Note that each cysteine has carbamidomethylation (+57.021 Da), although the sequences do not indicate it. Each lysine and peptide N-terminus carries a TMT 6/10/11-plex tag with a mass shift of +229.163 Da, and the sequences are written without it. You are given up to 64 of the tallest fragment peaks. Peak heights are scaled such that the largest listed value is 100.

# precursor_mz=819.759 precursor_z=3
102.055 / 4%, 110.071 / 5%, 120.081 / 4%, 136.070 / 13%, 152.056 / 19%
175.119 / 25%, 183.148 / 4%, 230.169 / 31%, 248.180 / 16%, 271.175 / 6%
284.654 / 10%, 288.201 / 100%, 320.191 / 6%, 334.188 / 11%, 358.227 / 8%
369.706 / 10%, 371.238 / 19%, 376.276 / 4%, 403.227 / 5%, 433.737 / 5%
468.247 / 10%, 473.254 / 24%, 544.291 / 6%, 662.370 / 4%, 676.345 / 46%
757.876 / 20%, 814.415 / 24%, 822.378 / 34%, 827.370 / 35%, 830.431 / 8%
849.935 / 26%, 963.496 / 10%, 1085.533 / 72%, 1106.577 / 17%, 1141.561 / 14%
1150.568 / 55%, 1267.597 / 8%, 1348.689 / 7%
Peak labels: [(102.055, "imm E"), (175.119, "y1"), (230.169, "intact tag"), (271.175, "y2-NH3"), (288.201, "y2"), (358.227, "b1"), (403.227, "y3"), (473.254, "b2"), (544.291, "b3"), (676.345, "b8(2+)"), (757.876, "b9(2+)"), (814.415, "b10(2+)"), (822.378, "b5"), (830.431, "y7"), (849.935, "b11(2+)"), (963.496, "b13(2+)"), (1085.533, "b15(2+)"), (1106.577, "y9")]
Proposed peptides:
  QDAYDGKDYIALNEDLR (99%)
PTMs: only the fixed ones
Molecular formula: C102[13C]8H171N25[15N]2O36
Theoretical neutral mass: 2456.2589 Da
Matched intensity: 64%
Bonds covered: 12 of 16
Precursor neutral mass: 2456.255 Da
Stretches of unproven order: Y4-D5, G6-D8, L12-N13

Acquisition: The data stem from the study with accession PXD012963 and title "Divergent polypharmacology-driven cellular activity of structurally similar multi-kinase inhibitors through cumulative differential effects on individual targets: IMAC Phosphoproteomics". Organism: Homo sapiens. The protease here was trypsin. Instrument of acquisition: Q Exactive.